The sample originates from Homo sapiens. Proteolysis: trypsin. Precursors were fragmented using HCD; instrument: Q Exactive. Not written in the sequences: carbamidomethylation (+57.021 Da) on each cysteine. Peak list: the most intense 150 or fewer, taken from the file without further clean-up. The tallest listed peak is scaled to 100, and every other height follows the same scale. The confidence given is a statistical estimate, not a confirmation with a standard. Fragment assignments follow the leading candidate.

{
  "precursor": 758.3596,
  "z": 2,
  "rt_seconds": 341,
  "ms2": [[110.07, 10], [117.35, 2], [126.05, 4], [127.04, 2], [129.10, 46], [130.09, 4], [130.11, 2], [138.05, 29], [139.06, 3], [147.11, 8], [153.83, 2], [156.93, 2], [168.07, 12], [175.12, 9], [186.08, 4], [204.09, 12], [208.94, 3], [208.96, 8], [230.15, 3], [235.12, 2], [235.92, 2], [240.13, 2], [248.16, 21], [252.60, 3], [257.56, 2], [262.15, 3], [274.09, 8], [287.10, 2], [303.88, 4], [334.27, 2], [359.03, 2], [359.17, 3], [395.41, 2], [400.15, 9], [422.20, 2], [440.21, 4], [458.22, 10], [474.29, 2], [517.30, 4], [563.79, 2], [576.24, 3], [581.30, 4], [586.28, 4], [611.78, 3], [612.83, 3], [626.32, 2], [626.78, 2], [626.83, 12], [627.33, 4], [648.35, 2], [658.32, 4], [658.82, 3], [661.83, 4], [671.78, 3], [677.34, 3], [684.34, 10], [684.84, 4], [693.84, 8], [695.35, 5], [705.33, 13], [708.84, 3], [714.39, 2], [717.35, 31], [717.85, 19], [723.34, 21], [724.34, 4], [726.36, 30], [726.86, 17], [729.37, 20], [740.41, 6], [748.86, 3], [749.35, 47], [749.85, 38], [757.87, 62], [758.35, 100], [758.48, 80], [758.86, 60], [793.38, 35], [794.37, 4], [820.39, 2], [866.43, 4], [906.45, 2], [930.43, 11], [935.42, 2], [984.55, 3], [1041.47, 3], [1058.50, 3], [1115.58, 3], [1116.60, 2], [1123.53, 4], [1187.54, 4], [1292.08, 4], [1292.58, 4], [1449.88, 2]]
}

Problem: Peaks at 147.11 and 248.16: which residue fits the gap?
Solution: Here the gap is 101.05, a match for threonine (T) with its residue mass of 101.05.

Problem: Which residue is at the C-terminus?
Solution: Lysine [K].

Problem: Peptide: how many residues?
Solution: The peptide is 13 residues long.

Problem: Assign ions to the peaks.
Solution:
y(1)	147.11
y(2)	248.16
y(5)	581.30
y(7)	793.38
y(8)	930.43
y(9)	1058.50
y(10)	1187.54
y(11)^2+	658.32
y(12)^2+	693.84
b(4)	458.22
b(5)	586.28
b(6)	723.34
b(7)	820.39
b(8)	935.42
y(1)-18	129.10
y(1)-17	130.09
y(2)-18	230.15
y(5)-64	517.30
y(7)-64	729.37
y(8)-64	866.43
y(9)-17	1041.47
y(12)-64^2+	661.83
b(4)-18	440.21
b(6)-18	705.33
b(10)-18^2+	576.24
a(6)	695.35
prec-64^2+	726.36
prec-18^2+	749.35
prec^2+	758.35
imm. H	110.07
y(1)-18 13C	130.11
y(11)^2+ 13C	658.82
b(6) 13C	724.34
prec-64^2+ 13C	726.86
prec-18^2+ 13C	749.85
prec^2+ 13C	758.86
y(7) 13C	794.37

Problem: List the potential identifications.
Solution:
  EAKEQHPDM[+15.9949]SVTK: 99%